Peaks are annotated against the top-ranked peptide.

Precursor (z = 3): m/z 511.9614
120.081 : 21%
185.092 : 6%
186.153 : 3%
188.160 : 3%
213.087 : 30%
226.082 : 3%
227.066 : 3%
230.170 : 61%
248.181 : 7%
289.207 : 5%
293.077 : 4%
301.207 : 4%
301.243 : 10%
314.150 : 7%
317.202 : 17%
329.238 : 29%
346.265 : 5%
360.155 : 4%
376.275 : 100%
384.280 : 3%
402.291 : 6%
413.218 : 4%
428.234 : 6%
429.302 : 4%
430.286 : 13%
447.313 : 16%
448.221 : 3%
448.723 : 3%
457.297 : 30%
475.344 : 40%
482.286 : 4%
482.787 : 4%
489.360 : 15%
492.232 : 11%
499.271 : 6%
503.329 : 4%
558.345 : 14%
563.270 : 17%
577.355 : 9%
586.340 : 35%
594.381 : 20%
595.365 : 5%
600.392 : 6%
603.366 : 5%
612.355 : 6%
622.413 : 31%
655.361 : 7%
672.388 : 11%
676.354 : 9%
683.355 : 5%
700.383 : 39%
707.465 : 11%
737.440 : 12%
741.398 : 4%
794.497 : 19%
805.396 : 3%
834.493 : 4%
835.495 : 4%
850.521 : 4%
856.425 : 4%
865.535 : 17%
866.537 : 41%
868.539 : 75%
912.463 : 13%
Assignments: 376.275 is y_1, 230.170 is whole tag, 475.344 is y_2, 700.383 is b_4, 586.340 is b_3, 622.413 is y_3, 213.087 is int(PD), 457.297 is b_2, 329.238 is b_1, 120.081 is imm(F), 558.345 is a_3, 912.463 is b_6, 737.440 is y_4, 672.388 is a_4, 301.243 is a_1, 185.092 is int(PD-CO), 683.355 is b_4-NH3, 835.495 is y_5 13C, 429.302 is a_2, 834.493 is y_5, 360.155 is int(PDF)
Proposed peptide: (+229.16)-VQENPDFVK(+229.16)
How sure: 99%
Close rivals: none
Molecular formula: C64[13C]8H114N14[15N]2O20
Theoretical neutral mass: 1532.8604 Da
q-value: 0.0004
Species: Drosophila melanogaster

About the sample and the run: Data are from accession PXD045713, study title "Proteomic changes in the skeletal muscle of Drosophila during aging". Organism of origin: Drosophila melanogaster. The sample: run type: fraction series; strain: w1118; material: thorax (skeletal muscle), male; mixed conditions: age 1 week and 8 weeks; fraction: 11. The digestion used trypsin. Which instrument and fragmentation? Orbitrap Fusion and HCD.